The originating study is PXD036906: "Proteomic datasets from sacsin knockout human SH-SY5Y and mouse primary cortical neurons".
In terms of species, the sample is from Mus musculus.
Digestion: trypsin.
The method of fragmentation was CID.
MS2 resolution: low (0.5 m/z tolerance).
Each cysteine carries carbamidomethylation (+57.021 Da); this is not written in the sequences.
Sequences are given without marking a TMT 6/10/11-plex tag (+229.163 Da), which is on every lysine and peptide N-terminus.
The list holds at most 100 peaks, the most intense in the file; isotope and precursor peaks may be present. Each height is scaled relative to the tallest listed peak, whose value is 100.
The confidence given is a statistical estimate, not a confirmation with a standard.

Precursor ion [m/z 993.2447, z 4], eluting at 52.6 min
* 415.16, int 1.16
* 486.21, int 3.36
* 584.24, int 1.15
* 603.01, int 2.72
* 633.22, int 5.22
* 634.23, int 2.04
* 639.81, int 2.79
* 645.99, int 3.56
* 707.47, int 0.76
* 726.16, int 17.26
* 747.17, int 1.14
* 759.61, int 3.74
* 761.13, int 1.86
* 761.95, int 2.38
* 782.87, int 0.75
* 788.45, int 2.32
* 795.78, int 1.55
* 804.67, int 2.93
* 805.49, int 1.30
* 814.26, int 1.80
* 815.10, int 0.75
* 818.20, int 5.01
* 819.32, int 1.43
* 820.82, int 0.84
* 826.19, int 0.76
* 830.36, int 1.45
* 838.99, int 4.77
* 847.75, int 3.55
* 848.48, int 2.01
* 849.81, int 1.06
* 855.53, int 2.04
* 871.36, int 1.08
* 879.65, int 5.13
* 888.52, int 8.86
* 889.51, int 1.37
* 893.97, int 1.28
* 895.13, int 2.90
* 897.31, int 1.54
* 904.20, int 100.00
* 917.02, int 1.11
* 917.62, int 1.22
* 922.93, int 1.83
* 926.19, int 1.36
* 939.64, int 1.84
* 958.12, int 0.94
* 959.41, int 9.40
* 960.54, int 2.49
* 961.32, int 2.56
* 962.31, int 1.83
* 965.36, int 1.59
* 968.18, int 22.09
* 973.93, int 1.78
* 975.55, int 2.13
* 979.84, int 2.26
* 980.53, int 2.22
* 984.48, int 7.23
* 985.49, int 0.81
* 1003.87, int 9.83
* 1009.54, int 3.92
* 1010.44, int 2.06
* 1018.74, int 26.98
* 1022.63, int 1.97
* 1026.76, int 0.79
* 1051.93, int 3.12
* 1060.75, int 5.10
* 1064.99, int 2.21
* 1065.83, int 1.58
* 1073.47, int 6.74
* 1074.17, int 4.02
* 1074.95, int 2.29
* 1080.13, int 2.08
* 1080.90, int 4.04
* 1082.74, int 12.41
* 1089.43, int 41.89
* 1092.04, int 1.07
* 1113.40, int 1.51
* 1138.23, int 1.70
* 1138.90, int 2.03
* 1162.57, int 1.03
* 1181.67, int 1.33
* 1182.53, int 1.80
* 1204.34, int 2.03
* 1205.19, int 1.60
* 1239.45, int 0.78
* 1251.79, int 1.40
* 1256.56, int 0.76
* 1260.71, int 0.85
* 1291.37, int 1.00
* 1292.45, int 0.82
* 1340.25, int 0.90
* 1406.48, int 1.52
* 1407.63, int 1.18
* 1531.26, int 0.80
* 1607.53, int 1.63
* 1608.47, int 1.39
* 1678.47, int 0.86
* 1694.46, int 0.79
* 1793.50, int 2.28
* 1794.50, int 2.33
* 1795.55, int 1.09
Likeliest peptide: NAAFGQSGGANSDSNSVGNAQPTSAPSVESHPVLEK
Chance of being right: 0.99
Could also be: none
Molecular formula: C161[13C]8H267N47[15N]2O61; Precursor mass error: -0.2 ppm; Matched intensity: 64%; Backbone bonds with an ion: 11 of 35; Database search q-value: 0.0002; Protein: YTH domain-containing family protein 1 (Ythdf1, P59326); Species: Mus musculus; Measured neutral mass: 3968.950 Da; Order taken from the database: N1-A3, G5-Q6, S7-G9, A10-N11, S12-N15, S16-V17, N19-A20, P22-A25, P26-K36
Marked peaks:
* 726.16 = y11^2
* 904.20 = y15^2
* 968.18 = y16^2 +Q
* 1060.75 = y18^2 +NA
* 1089.43 = y19^2 +G
* 788.45 = y21^3 +SV
* 984.48 = y27^3
* 486.21 = b3 +NAA
* 633.22 = b4 +F
* 818.20 = b6 +GQ
* 1204.34 = b11
* 1018.74 = b20^2
* 1082.74 = b21^2 +Q
* 1080.13 = y19-H2O^2
* 1009.54 = b20-H2O^2
* 888.52 = b7-NH3 or b17-H2O^2
* 1003.87 = y17^2 or y28^3
* 634.23 = b4+i
* 819.32 = b6+i
* 1205.19 = b11+i